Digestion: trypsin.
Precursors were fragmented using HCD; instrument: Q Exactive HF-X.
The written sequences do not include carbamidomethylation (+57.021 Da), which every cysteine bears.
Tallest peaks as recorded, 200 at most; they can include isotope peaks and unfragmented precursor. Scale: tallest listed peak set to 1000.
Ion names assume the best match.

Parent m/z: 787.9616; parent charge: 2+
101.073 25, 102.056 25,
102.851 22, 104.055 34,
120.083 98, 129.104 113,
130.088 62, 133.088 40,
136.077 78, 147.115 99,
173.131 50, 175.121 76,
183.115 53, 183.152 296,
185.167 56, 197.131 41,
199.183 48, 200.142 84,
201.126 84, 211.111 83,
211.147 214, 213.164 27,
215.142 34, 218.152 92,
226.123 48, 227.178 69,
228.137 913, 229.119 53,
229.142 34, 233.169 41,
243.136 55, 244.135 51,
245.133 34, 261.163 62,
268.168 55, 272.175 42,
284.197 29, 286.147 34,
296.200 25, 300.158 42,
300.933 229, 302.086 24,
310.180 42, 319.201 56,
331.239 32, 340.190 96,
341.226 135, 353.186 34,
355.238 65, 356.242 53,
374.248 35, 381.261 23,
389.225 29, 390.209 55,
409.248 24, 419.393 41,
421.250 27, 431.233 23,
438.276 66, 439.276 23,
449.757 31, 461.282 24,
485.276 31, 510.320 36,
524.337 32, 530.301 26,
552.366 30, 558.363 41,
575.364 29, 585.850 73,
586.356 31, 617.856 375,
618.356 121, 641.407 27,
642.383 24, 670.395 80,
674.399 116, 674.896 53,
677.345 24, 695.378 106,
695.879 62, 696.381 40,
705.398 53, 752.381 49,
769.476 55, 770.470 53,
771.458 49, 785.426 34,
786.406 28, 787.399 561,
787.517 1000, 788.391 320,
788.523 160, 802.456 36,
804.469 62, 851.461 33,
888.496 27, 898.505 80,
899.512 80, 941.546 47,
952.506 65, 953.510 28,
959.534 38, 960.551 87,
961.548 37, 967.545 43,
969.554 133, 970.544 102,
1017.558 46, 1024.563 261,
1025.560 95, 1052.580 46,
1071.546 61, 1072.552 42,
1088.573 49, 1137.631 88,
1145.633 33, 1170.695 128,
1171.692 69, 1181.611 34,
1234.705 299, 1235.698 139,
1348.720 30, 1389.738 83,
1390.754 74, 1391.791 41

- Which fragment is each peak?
  y1 (147.115), y2 (218.152), y3 (331.239), y5 (558.363), y6 (705.398), y7 (804.469), y8 (967.545), y9 (1024.563), y11 (1234.705), y11++ (617.856), y12++ (674.399), b2 (228.137), b3 (341.226), b4 (438.276), b7 (771.458), b9 (1017.558), y1-H2O (129.104), y1-NH3 (130.088), y2-NH3 (201.126), y6-CH4SO (641.407), b2-NH3 (211.111), b4-NH3 (421.250), a2 (200.142), internal PIG (268.168), internal PIGY (431.233), internal PIGYV (530.301), internal PIGYVM(ox) (677.345), imm M (104.055), imm Y (136.077), b2 isotope (229.142), b4 isotope (439.276), y11++ isotope (618.356), y12++ isotope (674.896), y9 isotope (1025.560)

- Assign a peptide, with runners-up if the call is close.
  {"LNLPIGYVM(ox)NLIAK": 0.99}

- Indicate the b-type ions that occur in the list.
  b2, b3, b4, b7 and b9.

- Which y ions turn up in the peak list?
  y1, y2, y3, y5, y6, y7, y8, y9, y11 and y12.

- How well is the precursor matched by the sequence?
  m/z calculated: 787.9524. Resulting error: +11.7 ppm.

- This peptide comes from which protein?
  DUF2140 domain-containing protein (CKN69_10275, A0A2R8A0A2, Carnobacterium divergens), residues 138 to 151.